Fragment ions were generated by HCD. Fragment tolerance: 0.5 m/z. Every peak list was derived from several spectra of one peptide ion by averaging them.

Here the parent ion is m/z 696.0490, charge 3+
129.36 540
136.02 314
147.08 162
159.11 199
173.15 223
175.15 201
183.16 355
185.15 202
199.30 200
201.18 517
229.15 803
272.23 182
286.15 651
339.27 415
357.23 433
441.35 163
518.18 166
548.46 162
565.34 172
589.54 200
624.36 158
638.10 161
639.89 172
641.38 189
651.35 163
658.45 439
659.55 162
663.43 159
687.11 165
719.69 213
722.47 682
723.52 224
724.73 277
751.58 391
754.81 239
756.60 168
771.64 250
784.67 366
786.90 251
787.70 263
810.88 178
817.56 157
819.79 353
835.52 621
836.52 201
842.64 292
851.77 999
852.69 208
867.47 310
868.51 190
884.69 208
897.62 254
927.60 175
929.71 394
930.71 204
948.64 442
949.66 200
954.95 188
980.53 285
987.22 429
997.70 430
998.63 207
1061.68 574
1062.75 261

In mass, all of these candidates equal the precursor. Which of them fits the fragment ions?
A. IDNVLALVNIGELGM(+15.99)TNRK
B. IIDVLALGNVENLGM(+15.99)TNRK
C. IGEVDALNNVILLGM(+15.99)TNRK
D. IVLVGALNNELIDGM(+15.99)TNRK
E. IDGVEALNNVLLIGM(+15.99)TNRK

Option E. Count of matched b and y ions: 8 for A, 9 for B, 10 for C, 4 for D and 14 for E.

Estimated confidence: high, 99%
Labelled peaks:
147.08 y(1)
201.18 a(2)
229.15 b(2)
286.15 b(3)
638.10 y(11)^2+
658.45 y(18)^3+
722.47 y(6)
723.52 y(6) M+1
751.58 y(13)^2+
786.90 y(14)^2+
835.52 y(7)
836.52 y(7) M+1
842.64 y(15)-H2O^2+
851.77 y(15)^2+
929.71 y(17)^2+
948.64 y(8)
949.66 y(8) M+1
987.22 y(18)^2+
1061.68 y(9)
1062.75 y(9) M+1